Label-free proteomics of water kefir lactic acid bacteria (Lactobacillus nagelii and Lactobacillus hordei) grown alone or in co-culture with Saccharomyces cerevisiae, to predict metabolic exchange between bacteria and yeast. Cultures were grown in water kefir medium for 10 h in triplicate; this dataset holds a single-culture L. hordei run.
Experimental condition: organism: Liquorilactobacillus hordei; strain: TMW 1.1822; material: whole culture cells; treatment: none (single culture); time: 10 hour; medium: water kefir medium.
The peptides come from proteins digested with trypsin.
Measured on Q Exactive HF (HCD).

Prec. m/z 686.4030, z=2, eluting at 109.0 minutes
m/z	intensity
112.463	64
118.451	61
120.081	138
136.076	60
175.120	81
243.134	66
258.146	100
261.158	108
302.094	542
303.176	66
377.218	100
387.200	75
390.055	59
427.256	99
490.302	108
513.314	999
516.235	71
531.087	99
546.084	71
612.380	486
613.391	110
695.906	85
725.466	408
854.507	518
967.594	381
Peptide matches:
* LGSFLELVPIQR (99%)
Calculated mass: 1370.7922 Da
Precursor mass error: -0.5 ppm
Explained intensity: 69%
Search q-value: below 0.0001
Source protein: tRNA(Met) cytidine acetate ligase (tmcAL, A0A3Q8CDQ3)
Residues: 164-175
Neutral mass: 1370.791 Da
Order taken from the database: L1-S3, P9-I10
Ions assigned:
112.463	64	?
118.451	61	?
120.081	138	imm F
136.076	60	?
175.120	81	y1
243.134	66	int(LE)
258.146	100	b3
261.158	108	int(FL)
302.094	542	?
303.176	66	y2
377.218	100	?
387.200	75	b4-H2O
390.055	59	?
427.256	99	?
490.302	108	?
513.314	999	y4
516.235	71	?
531.087	99	?
546.084	71	?
612.380	486	y5
613.391	110	?
695.906	85	?
725.466	408	y6
854.507	518	y7
967.594	381	y8